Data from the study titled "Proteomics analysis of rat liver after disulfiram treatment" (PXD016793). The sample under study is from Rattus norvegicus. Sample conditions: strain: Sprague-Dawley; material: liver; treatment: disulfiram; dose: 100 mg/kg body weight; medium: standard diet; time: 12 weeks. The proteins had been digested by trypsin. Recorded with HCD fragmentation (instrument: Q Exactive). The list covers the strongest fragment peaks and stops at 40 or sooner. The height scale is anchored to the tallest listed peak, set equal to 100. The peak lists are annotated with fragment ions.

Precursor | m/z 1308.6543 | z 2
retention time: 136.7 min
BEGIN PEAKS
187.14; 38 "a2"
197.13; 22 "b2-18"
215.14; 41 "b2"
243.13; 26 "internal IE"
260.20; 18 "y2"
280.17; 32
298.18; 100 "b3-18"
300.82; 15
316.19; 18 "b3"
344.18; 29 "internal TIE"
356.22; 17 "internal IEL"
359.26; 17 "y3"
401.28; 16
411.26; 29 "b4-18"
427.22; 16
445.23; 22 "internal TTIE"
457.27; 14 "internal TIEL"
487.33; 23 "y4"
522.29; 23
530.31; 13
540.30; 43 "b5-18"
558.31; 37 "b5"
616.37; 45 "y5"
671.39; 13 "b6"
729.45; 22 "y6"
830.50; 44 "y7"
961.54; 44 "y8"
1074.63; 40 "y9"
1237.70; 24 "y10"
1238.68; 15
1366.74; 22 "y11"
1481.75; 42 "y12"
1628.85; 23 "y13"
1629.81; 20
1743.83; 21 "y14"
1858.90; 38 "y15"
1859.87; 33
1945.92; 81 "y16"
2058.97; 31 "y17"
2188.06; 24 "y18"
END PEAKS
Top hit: LTTIELSDDFDEYIMTIEQVIK - almost certain
Theoretical neutral mass: 2615.2928 Da
Protein: Complement C3 (C3, P01026)
Position in protein: 1549-1570
Species: Rattus norvegicus
Observed mass: 2615.294 Da
Order not shown by the fragments: L1-T2, I21-K22